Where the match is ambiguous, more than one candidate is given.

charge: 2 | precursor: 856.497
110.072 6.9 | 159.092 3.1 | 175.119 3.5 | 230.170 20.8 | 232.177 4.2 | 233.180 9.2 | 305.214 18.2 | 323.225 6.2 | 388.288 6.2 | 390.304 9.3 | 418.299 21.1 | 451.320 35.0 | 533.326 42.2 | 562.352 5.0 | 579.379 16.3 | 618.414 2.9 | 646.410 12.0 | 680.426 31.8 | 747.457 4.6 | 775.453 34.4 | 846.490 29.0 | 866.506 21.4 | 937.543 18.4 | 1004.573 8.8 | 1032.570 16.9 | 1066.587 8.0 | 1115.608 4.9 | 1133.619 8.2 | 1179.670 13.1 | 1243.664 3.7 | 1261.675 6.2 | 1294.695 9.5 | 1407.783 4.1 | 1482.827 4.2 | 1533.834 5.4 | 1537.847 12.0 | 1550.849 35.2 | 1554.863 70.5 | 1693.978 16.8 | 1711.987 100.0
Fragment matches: 451.320 y1+ +K(tmtpro); 579.379 y2+ +Q; 680.426 y3+ +T; 866.506 y4+ +W; 937.543 y5+ +A; 1066.587 y6+ +E; 1179.670 y7+ +L; 1294.695 y8+ +D; 418.299 b1+ +(tmtpro)-L; 533.326 b2+ +D; 646.410 b3+ +L; 775.453 b4+ +E; 846.490 b5+ +A; 1032.570 b6+ +W; 1133.619 b7+ +T; 1261.675 b8+ +Q; 562.352 y2-NH3+; 1115.608 b7-H2O+; 1243.664 b8-H2O+; 390.304 a1+; 618.414 a3+; 747.457 a4+; 1004.573 a6+; 1711.987 precursor+; 159.092 imm(W); 305.214 tag ion
Peptide call: (tmtpro)-LDLEAWTQK(tmtpro), probability 99%
Formula: C66[13C]14H128N14[15N]4O22
Calculated mass: 1710.9802 Da
Matched intensity: 70%
Cleavages seen: 8 of 8
Protein match: LOW QUALITY PROTEIN: voltage-dependent calcium channel subunit alpha-2/delta-2 (CACNA2D2, A0A9F5MX28)
Location: 713-721
Precursor neutral mass: 1710.979 Da
Stretches of unproven order: none

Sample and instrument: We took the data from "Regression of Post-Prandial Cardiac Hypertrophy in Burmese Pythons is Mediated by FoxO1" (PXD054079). The specimen is from Python bivittatus. Recorded for this sample: material: heart ventricle tissue; mixed: pooled feeding timepoints (TMT multiplex). Protein digestion was performed with trypsin. These spectra were measured on Q Exactive HF-X. Processing: isotope clusters collapsed and converted to charge 1; other peaks left as measured.